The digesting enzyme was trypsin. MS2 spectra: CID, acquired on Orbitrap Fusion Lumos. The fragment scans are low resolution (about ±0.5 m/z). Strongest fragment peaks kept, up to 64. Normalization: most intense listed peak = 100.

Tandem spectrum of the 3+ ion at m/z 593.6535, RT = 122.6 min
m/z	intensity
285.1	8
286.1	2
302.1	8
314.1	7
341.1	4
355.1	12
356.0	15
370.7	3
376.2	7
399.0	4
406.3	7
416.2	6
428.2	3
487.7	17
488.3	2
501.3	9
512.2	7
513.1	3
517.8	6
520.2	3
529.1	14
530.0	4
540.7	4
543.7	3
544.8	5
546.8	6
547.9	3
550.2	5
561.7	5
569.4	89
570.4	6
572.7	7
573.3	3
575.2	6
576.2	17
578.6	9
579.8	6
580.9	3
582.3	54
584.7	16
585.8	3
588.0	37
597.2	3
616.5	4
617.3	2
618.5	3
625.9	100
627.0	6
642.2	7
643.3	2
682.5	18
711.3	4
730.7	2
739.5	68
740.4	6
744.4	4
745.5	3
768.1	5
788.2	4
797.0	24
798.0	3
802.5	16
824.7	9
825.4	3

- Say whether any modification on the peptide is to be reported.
  Reportable modification: yes; a TMT 6/10/11-plex tag on K13.

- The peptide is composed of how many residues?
  13 residues in total.

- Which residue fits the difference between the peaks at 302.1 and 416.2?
  The distance between the peaks is 114.1, which fits the residue mass of asparagine (N), 114.0.

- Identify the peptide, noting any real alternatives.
  1) WDNLIYYALGGHK(+229.16) 0.99

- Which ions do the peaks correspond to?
  625.9 is y9++, 569.4 is y8++, 739.5 is y11++, 588.0 is parent-H2O+++, 797.0 is y12++, 682.5 is y10++, 487.7 is y7++, 529.1 is b4, 302.1 is b2, 376.2 is y1, 642.2 is b5, 416.2 is b3, 530.0 is b4 M+1, 643.3 is b5 M+1